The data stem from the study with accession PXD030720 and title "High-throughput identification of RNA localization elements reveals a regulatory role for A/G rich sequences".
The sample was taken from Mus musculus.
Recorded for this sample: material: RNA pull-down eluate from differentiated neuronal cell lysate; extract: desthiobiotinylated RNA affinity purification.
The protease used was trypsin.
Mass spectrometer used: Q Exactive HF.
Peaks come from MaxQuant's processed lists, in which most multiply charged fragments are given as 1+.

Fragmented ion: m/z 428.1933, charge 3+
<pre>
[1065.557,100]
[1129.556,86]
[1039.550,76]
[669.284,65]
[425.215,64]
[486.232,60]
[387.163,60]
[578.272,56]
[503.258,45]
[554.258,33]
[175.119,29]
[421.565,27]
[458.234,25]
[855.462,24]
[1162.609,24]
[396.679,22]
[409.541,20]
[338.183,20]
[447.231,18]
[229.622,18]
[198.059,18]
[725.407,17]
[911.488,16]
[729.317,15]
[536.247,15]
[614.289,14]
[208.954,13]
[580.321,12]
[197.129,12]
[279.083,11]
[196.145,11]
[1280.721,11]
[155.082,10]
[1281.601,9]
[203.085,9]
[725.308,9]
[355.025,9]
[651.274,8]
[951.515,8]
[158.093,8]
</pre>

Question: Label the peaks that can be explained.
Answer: 669.28: y5 | 425.22: y3 | 486.23: b4 | 387.16: b3 | 554.26: y4 | 175.12: y1 | 458.23: a4 | 338.18: y2 | 729.32: b6 | 536.25: y4-H2O | 614.29: b5 | 651.27: y5-H2O | 158.09: y1-NH3

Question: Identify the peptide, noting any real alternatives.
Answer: DRDVQDESYR (confidence 0.99)

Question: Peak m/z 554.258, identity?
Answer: The ion at m/z 554.258 is y4, corresponding to the last 4 residues (ESYR), charge 1+.